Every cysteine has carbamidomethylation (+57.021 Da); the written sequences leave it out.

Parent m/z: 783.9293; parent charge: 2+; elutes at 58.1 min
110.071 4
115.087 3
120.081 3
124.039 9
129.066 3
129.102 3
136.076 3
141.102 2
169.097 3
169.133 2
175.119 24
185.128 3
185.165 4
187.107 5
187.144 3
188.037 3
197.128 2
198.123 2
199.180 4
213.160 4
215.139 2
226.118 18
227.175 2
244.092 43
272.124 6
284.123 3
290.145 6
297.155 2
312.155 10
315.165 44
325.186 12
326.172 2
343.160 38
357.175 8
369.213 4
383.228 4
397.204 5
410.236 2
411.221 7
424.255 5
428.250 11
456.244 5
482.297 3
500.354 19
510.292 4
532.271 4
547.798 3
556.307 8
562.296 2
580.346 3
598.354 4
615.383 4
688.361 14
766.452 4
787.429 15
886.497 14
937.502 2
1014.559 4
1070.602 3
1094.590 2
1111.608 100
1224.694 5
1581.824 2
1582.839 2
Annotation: y1 +R 175.119; y2 +D 290.145; y4 +LE 532.271; y6 +GV 688.361; y7 +V 787.429; y8 +V 886.497; y9 +Q 1014.559; y10 +P 1111.608; y10++ 556.307; y11 +I 1224.694; b2 +AG 129.066; b3 +D 244.092; b4 +V 343.160; b5 +I 456.244; y10-NH3 1094.590; y10-NH3++ 547.798; a4 315.165; a5 428.250; internal VI-CO 185.165; internal PQ-CO 198.123; internal VI 213.160; internal PQ 226.118; internal GDV 272.124; internal PQV 325.186; internal PQVV 424.255; internal PQVVGV 580.346
Assignment: AGDVIPQVVGVLEDR
Probability: 0.99
Runners-up: none
Chemical formula: C68H115N19O23
Bonds covered: 11 of 14
Residues the ladder does not order: A1-G2, G10-V11, L12-E13

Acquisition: Protease used: trypsin. Peptides were fragmented with HCD and the spectra were recorded on Q Exactive.